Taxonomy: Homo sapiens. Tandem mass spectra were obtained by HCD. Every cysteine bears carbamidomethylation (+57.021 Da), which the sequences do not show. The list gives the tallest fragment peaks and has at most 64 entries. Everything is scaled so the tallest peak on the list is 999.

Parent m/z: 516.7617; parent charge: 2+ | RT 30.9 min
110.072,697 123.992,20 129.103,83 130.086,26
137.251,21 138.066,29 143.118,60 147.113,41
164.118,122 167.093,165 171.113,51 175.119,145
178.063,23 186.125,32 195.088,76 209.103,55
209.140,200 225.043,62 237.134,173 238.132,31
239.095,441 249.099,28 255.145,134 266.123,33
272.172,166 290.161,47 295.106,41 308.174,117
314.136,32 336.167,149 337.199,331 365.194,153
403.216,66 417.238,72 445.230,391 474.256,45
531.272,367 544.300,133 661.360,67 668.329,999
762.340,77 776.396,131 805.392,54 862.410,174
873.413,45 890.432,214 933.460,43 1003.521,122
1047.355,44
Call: VAGHHQMPR
Probability: 0.99
Modifications: none
Elemental formula: C43H69N17O11S
Calculated monoisotopic mass: 1031.5083 Da
Cleavages seen: 8 of 8
Species: Homo sapiens
Precursor neutral mass: 1031.509 Da
Stretches of unproven order: none
Assignments: 668.329 (y5) | 110.072 (imm H) | 531.272 (y4) | 337.199 (a4) | 862.410 (y7) | 272.172 (y2) | 167.093 (int(GH-CO)) | 365.194 (b4) | 175.119 (y1) | 255.145 (y2-NH3) | 195.088 (int(GH)) | 403.216 (y3) | 143.118 (a2) | 805.392 (y6) | 171.113 (b2) | 933.460 (y8) | 266.123 (int(HQ)) | 238.132 (int(HQ-CO))
Another precursor seems to contribute: HVAHVLNDETQRK/3 at m/z 516.28, with 147.113 (y1) | 237.134 (b2) | 308.174 (b3) | 445.230 (b4) | 544.300 (b5) | 661.360 (y5) | 776.396 (y6) | 890.432 (y7) | 1003.521 (y8)